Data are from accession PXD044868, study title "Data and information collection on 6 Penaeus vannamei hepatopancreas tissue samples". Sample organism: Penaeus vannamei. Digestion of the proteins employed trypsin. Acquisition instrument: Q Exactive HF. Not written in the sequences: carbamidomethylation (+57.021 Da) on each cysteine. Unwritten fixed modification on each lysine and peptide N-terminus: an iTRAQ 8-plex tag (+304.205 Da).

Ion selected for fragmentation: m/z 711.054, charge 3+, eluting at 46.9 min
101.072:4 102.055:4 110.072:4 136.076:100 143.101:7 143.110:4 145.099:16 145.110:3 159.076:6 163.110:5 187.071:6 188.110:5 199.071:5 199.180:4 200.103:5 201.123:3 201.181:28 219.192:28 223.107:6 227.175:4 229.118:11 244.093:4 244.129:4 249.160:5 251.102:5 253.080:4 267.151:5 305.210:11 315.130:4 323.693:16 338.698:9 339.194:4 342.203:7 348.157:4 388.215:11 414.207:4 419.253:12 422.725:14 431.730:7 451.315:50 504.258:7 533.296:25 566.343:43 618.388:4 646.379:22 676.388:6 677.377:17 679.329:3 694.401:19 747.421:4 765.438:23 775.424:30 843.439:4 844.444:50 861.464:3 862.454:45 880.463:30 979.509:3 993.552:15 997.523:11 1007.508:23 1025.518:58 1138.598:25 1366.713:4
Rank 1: NNLESYILDAQDK
Match probability: 99%
Modified residues: only the fixed ones
Molecular formula: C79[13C]14H151N23[15N]2O31
Theoretical neutral mass: 2130.1418 Da
Share of listed intensity explained: 79%
Order taken from the database: none
Fragment matches: 101.07 (imm(Q)), 102.06 (imm(E)), 136.08 (imm(Y)), 159.08 (int DA-CO), 187.07 (int DA), 199.18 (int IL-CO), 200.10 (int AQ), 201.12 (int LD-CO), 223.11 (int SY-CO), 227.18 (int IL), 229.12 (int LD), 244.09 (int QD), 251.10 (int SY), 305.21 (cleaved tag), 315.13 (int DAQ), 338.70 (y3-H2O++), 339.19 (y3-NH3++), 342.20 (int ILD), 419.25 (b1), 431.73 (y5-H2O++), 451.32 (y1), 533.30 (b2), 566.34 (y2), 618.39 (a3), 646.38 (b3), 676.39 (y3-H2O), 677.38 (y3-NH3), 694.40 (y3), 747.42 (y4-H2O), 765.44 (y4), 775.42 (b4), 844.44 (b5-H2O), 862.45 (b5), 880.46 (y5), 993.55 (y6), 997.52 (a6), 1007.51 (b6-H2O), 1025.52 (b6), 1138.60 (b7), 1366.71 (b9)